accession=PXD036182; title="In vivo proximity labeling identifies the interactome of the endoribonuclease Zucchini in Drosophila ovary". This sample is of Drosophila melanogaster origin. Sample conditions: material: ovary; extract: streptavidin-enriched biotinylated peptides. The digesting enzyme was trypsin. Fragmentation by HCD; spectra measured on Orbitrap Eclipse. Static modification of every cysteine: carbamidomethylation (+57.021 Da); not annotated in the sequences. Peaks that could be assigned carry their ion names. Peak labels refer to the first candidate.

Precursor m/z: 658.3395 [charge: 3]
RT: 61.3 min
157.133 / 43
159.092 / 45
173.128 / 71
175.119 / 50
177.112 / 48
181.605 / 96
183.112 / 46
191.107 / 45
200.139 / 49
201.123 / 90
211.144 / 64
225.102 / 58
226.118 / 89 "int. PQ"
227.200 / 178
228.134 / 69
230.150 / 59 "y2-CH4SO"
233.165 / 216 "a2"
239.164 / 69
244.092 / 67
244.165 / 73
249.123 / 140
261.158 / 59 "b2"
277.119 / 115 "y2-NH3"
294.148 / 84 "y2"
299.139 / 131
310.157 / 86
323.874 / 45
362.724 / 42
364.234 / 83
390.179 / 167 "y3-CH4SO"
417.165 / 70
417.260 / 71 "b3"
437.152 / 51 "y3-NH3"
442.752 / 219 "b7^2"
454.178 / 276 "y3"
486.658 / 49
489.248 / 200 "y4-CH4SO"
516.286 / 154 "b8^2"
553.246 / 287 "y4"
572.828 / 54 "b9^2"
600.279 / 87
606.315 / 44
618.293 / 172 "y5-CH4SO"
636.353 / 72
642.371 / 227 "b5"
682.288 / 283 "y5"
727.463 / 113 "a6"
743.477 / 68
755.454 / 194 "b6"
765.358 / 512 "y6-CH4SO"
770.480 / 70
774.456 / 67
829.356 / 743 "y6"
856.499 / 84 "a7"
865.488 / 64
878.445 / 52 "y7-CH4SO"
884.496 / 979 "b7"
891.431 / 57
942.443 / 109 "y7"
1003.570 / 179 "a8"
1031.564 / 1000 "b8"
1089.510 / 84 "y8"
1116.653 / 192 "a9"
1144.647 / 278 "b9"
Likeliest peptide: FLRPQLEFIFEVCM[+15.9949]K (almost certain, 99%)
Mods: oxidation on M14; Molecular formula: C92H141N21O23S2; Calculated mass: 1971.9951 Da; Share of listed intensity explained: 76%; Cleavages seen: 11 of 14; From protein: FI07923p (Karybeta3, Q9VN44); Location: 250-264